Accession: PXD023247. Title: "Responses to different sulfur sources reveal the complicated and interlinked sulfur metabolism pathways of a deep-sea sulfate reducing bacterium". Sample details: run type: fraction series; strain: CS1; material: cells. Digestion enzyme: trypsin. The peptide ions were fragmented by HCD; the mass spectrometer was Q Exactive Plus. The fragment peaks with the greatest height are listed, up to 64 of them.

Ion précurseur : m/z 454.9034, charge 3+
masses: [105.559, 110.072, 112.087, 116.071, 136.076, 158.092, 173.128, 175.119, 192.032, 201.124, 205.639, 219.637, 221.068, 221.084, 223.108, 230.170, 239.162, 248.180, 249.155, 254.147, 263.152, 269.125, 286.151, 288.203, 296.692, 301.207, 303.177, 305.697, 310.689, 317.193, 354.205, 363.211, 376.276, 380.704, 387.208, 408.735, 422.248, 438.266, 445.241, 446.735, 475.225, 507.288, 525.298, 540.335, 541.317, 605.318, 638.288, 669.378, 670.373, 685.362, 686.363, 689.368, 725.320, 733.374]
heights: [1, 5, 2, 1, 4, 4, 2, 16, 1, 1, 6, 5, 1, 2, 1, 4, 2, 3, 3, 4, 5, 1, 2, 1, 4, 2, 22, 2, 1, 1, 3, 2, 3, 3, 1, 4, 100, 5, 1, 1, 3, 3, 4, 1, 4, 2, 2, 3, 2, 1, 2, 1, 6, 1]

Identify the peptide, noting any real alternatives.
[TMT6plex]-AHSLSYGDQR
Confidence: 0.99

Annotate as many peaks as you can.
110.072: H immonium | 112.087: R-NH3 immonium | 136.076: Y immonium | 158.092: y1-NH3 | 175.119: y1 | 219.637: b2^2 | 230.170: tag ion | 254.147: b3-H2O^2 | 263.152: b3^2 | 286.151: y2-NH3 | 301.207: b1 | 303.177: y2 | 310.689: b4-H2O^2 | 354.205: b5-H2O^2 | 363.211: b5^2 | 438.266: b2 | 475.225: y4 | 507.288: b3-H2O | 525.298: b3 | 638.288: y5 | 725.320: y6

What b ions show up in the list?
b1, b2, b3 and b5.

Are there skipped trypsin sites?
Zero missed sites.

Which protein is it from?
ABC transporter ATP-binding protein (DQK91_13010, A0A6P1ZGD5), residues 157 to 166.

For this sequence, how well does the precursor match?
The m/z should be 454.9036 in theory, so the error is -0.5 ppm.